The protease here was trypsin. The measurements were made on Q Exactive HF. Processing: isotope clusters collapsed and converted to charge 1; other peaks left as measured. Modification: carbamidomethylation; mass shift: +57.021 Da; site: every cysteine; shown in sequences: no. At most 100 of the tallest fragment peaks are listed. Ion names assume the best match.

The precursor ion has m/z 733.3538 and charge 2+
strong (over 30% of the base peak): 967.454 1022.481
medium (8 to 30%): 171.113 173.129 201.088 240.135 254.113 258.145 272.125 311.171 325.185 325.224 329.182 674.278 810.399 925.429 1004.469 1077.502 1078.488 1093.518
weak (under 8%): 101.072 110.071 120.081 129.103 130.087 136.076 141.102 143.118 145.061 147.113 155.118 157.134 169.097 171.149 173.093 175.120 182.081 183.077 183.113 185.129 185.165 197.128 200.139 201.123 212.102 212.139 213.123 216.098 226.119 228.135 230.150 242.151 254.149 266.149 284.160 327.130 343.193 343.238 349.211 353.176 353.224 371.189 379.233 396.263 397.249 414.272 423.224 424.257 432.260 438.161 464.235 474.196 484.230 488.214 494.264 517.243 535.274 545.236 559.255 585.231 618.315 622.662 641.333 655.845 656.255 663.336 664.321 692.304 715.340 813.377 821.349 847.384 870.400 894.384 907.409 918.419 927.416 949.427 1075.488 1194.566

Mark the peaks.
147.113 is y1 +K, 423.224 is y3 +FE, 494.264 is y4 +A, 641.333 is y5 +F, 813.377 is y7 +GD, 870.400 is y8 +G, 967.454 is y9 +P, 484.230 is y9++, 201.088 is b2 +EA, 272.125 is b3 +A, 371.189 is b4 +V, 129.103 is y1-H2O, 130.087 is y1-NH3, 258.145 is y2-H2O, 1077.502 is y10-H2O, 1078.488 is y10-NH3, 183.077 is b2-H2O, 254.113 is b3-H2O, 173.093 is a2, 212.102 is internal PGG, 242.151 is internal AAV, 325.185 is internal VQP, 327.130 is internal PGGD, 474.196 is internal PGGDF, 545.236 is internal PGGDFA, 101.072 is immonium Q, 120.081 is immonium F

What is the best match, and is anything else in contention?
EAAVQPGGDFAFEK
Match probability: 0.99

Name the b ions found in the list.
b2, b3 and b4.